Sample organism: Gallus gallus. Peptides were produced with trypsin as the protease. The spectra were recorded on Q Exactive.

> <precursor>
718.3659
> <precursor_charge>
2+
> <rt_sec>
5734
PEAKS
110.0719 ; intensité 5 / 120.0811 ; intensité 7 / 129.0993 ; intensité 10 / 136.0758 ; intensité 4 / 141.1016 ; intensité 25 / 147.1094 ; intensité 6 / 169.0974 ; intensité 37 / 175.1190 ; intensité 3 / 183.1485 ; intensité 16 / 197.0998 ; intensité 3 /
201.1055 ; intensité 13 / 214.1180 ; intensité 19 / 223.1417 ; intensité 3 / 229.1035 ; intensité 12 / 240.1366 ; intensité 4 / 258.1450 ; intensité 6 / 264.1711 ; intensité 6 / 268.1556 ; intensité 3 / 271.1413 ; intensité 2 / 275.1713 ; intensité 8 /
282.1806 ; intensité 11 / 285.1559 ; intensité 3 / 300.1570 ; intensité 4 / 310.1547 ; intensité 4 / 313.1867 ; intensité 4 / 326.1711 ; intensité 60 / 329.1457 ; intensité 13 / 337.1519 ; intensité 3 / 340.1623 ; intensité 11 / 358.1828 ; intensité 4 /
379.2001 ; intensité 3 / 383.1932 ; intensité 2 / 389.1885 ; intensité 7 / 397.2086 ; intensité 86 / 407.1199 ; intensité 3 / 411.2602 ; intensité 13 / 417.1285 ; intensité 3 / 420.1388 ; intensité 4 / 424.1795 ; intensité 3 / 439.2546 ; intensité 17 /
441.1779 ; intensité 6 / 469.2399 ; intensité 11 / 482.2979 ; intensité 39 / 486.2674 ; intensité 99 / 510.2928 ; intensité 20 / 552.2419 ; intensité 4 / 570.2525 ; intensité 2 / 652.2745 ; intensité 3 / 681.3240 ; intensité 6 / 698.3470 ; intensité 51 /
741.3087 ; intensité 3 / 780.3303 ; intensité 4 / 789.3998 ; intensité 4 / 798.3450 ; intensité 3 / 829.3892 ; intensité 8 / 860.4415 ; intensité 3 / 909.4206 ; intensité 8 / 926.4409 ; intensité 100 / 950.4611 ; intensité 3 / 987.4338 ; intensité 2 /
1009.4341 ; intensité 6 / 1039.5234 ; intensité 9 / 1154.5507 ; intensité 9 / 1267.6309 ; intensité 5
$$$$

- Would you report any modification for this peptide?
  No modifications to list.

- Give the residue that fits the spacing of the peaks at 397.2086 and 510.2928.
  Gap 113.0842: leucine or isoleucine (L/I), residue mass 113.0841.

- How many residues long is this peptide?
  13 amino acid residues.

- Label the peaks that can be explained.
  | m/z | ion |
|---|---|
| 275.17 | y2 |
| 486.27 | y4 |
| 698.35 | y6 |
| 829.39 | y7 |
| 926.44 | y8 |
| 1039.52 | y9 |
| 1154.55 | y10 |
| 1267.63 | y11 |
| 169.10 | b2 |
| 282.18 | b3 |
| 397.21 | b4 |
| 510.29 | b5 |
| 950.46 | b9 |
| 258.15 | y2-NH3 |
| 469.24 | y4-NH3 |
| 681.32 | y6-NH3 |
| 909.42 | y8-NH3 |
| 264.17 | b3-H2O |
| 379.20 | b4-H2O |
| 141.10 | a2 |
| 482.30 | a5 |
| 326.17 | internal-PLD |
| 340.16 | internal-PNQ |
| 424.18 | internal-PDPN |
| 439.25 | internal-PLDI |
| 441.18 | internal-PMPD |
| 552.24 | internal-PDPNQ |
| 652.27 | internal-PMPDPN |

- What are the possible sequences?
  APLDIPMPDPNQK - 0.99

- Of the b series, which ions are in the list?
  b2, b3, b4, b5 and b9.

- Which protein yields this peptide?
  Proteasome activator complex subunit 1 (PSME1, A0A8V0XHF1), residues 89 to 101.